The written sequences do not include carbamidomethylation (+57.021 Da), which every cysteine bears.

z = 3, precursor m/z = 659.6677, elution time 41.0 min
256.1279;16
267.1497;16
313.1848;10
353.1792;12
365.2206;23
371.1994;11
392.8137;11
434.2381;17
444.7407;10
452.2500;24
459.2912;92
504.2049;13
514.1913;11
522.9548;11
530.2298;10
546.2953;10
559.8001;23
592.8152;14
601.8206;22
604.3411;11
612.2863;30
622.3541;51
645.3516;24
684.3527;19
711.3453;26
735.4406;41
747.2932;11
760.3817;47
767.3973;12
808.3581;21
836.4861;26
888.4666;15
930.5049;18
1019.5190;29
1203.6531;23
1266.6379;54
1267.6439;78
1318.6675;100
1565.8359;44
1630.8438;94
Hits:
1. VCSPPAVPEGM[Oxidation]TLYPSKK (90%)
PTMs: oxidation on M11 | Formula: C87H141N21O27S2 | Calculated monoisotopic mass: 1975.9747 Da | Mass error: +3.3 ppm | Share of listed intensity explained: 45% | Backbone bonds with an ion: 7 of 17 | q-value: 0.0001 | Precursor neutral mass: 1975.981 Da
What each peak is: 313.1848 = int PSK, 353.1792 = int SPPA, 459.2912 = y4, 604.3411 = y5-H2O, 622.3541 = y5, 711.3453 = b7, 735.4406 = y6, 767.3973 = y14(2+), 836.4861 = y7, 1266.6379 = y11, 1267.6439 = y11 M+1, 1630.8438 = y15

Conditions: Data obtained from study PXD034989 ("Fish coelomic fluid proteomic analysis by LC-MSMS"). Digestion enzyme: trypsin. Instrument used: timsTOF Pro.